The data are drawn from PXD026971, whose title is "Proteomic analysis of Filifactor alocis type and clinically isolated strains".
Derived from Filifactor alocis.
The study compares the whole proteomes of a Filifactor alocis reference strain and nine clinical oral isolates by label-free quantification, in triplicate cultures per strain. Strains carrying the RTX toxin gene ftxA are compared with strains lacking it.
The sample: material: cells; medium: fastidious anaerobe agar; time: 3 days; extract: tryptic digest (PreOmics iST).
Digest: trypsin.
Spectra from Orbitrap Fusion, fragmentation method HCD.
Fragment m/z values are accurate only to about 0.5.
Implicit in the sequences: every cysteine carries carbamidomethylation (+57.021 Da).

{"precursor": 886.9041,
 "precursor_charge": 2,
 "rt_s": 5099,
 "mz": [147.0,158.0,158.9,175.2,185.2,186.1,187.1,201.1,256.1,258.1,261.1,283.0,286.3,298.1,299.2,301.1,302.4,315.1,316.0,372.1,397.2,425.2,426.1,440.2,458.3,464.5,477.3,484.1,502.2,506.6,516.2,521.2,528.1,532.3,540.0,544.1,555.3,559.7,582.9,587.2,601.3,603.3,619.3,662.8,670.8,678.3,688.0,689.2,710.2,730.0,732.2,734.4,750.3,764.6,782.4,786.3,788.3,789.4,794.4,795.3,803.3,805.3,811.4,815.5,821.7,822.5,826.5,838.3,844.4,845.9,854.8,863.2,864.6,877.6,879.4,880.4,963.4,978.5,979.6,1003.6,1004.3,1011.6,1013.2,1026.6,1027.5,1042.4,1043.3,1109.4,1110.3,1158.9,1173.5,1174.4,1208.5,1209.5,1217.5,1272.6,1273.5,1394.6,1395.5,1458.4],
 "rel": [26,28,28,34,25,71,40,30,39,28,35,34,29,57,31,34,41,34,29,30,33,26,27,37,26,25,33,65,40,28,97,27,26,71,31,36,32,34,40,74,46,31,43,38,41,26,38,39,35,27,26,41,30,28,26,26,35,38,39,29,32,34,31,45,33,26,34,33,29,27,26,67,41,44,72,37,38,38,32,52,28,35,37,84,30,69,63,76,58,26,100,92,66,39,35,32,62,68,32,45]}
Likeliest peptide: NAEGEVMYEFAPIM(ox)R - 65% / NAEGEVM(ox)YEFAPIMR - 30%
The site of the modification is ambiguous.
Fragment annotation for the first candidate:
ion	m/z
y1	175.2
y4	532.3
y5	603.3
y6	750.3
y7	879.4
y7(2+)	440.2
y8	1042.4
y9	1173.5
y9(2+)	587.2
y10	1272.6
y12	1458.4
y12(2+)	730.0
y13(2+)	794.4
b2	186.1
b3	315.1
b4	372.1
b5-17	484.1
a2 or y1-17	158.0
y7 M+1	880.4
y9 M+1	1174.4